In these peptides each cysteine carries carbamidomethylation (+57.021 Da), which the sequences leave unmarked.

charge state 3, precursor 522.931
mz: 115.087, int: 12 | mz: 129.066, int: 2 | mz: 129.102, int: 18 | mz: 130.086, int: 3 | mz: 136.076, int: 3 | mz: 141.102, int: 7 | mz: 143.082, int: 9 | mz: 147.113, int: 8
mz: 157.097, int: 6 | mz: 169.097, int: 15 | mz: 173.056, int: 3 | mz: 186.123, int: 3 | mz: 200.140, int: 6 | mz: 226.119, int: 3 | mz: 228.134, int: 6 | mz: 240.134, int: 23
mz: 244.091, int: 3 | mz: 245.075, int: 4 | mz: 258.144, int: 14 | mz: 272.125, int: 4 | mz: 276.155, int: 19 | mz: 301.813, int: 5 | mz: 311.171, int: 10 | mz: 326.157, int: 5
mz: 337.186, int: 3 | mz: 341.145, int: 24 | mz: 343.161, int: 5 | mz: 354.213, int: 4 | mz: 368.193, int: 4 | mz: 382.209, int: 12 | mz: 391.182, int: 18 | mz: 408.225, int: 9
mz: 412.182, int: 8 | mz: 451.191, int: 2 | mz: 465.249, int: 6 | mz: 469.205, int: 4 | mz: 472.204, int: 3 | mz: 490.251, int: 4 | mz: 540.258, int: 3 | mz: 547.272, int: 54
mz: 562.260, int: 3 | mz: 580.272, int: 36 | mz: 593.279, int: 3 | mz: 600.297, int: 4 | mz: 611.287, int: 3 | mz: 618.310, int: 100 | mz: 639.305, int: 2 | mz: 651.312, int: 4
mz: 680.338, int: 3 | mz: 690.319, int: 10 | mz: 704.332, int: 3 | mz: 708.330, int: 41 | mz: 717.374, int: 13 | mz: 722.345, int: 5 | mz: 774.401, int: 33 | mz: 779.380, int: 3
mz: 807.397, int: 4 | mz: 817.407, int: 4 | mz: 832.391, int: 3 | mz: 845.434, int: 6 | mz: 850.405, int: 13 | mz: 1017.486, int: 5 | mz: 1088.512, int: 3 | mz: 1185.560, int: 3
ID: AAPAAPAGDAGVAGVDEK (confident, 99%)
PTMs: none
Molecular formula: C66H107N19O25
Explained intensity: 76%
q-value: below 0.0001
Source protein: Uncharacterized protein (SMACR_06971, A0A8S8ZK72)
Residues: 51-68
Protein's organism: Sordaria macrospora
Neutral mass: 1565.771 Da
Order not fixed by the main ion series: G8-D9
Peak annotations: 115.087 [a2] | 129.066 [int. AG] | 129.102 [y1-H2O] | 130.086 [y1-NH3] | 141.102 [int. AP-CO] | 143.082 [b2] | 147.113 [y1] | 157.097 [int. GV] | 169.097 [int. AP] | 173.056 [int. GD] | 226.119 [int. PAG] | 228.134 [int. AGV] | 240.134 [b3] | 244.091 [int. AGD] | 245.075 [int. DE] | 258.144 [y2-H2O] | 272.125 [int. GVD] | 276.155 [y2] | 311.171 [b4] | 337.186 [int. PAAP] | 341.145 [int. PAGD] | 343.161 [int. DAGV] | 354.213 [a5] | 382.209 [b5] | 391.182 [y3] | 408.225 [int. PAAPA] | 412.182 [int. PAGDA] | 469.205 [int. PAGDAG] | 490.251 [y4] | 547.272 [y5] | 600.297 [y6-H2O] | 618.310 [y6] | 704.332 [b9-H2O] | 717.374 [y7] | 722.345 [b9] | 774.401 [y8] | 832.391 [b11-H2O] | 845.434 [y9] | 850.405 [b11] | 1017.486 [y11] | 1088.512 [y12]

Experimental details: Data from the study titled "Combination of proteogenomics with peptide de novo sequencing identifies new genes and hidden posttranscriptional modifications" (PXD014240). The material is from Sordaria macrospora. enzyme=trypsin.